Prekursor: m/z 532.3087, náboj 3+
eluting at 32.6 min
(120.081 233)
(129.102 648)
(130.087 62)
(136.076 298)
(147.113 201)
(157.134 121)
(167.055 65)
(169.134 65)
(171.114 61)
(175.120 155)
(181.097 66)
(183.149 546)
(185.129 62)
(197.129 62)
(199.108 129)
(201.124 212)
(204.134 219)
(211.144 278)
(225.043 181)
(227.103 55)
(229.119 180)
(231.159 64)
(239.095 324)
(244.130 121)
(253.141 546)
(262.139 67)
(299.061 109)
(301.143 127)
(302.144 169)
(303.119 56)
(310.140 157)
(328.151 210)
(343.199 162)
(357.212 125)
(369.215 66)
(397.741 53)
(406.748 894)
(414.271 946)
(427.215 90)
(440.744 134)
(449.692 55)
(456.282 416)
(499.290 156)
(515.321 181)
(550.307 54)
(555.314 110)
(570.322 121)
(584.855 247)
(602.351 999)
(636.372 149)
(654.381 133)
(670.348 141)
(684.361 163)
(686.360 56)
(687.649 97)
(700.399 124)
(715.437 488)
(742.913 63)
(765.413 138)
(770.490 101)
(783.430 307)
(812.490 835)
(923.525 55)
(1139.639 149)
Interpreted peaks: 147.113 [y1 +K]; 204.134 [y2 +G]; 414.271 [y4 +PL]; 515.321 [y5 +T]; 602.351 [y6 +S]; 715.437 [y7 +L]; 812.490 [y8 +P]; 406.748 [y8^2+]; 1139.639 [y11 +PTE]; 570.322 [y11^2+]; 229.119 [b2 +EV]; 357.212 [b3 +K]; 456.282 [b4 +V]; 654.381 [b6 +PT]; 783.430 [b7 +E]; 440.744 [b8^2+ +P]; 129.102 [y1-H2O]; 130.087 [y1-NH3]; 397.741 [y8-H2O^2+]; 923.525 [y9-H2O]; 636.372 [b6-H2O]; 765.413 [b7-H2O]; 201.124 [a2]; 169.134 [int VP-CO]; 171.114 [int LG]; 181.097 [int PT-H2O]; 183.149 [int PL-CO]; 197.129 [int VP]; 199.108 [int PT]; 211.144 [int PL]; 227.103 [int EP]; 310.140 [int PTE-H2O]; 328.151 [int PTE]; 369.215 [int TPLG]
Matches:
  EVKVPTEPLSTPLGK 99%
Modified residues: none
Molecular formula: C72H123N17O23
Theoretical neutral mass: 1593.8978 Da
Error: +4.1 ppm

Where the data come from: The sample analysed here came from Homo sapiens. Frag. method: HCD.